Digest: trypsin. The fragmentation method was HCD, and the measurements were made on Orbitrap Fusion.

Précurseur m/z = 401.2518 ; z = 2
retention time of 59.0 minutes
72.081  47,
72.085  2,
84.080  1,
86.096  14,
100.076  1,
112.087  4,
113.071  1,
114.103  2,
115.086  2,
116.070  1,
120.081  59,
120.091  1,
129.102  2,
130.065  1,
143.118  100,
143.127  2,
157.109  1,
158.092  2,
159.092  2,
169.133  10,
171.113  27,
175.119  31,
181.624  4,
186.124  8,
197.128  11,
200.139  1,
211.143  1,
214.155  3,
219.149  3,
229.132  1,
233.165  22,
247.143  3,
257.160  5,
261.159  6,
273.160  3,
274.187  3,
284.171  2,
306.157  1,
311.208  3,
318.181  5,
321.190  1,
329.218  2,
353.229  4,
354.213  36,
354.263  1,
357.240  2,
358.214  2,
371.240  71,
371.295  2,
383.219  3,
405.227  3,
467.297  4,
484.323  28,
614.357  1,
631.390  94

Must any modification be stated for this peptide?
Negative.

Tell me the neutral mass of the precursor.
800.489 Da. Working: subtract the proton mass 1.00728 from the m/z, then multiply by 2.

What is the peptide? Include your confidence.
AVFLPVR
ID confidence: near certain, 99%
Other possibilities: -

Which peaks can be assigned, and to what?
72.081	V immonium
86.096	L/I immonium
112.087	R-NH3 immonium
120.081	F immonium
143.118	a(2)
157.109	y(1)-H2O
158.092	y(1)-NH3
169.133	internal-PV-CO
171.113	b(2)
175.119	y(1)
197.128	internal-PV
211.143	internal-LP
219.149	internal-VF-CO
233.165	internal-FL-CO
247.143	internal-VF
257.160	y(2)-NH3
261.159	internal-FL
274.187	y(2)
318.181	b(3)
353.229	y(3)-H2O
354.213	y(3)-NH3
358.214	internal-FLP
371.240	y(3)
467.297	y(4)-NH3
484.323	y(4)
631.390	y(5)

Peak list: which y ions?
y1, y2, y3, y4 and y5.

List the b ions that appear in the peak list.
b2 and b3.

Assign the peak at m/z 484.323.
Peak m/z 484.323 -> y(4): the last 4 residues (LPVR), charge 1+.

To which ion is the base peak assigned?
You are looking at a(2) at m/z 143.118, which corresponds to the first 2 residues (AV), charge 1+, minus CO.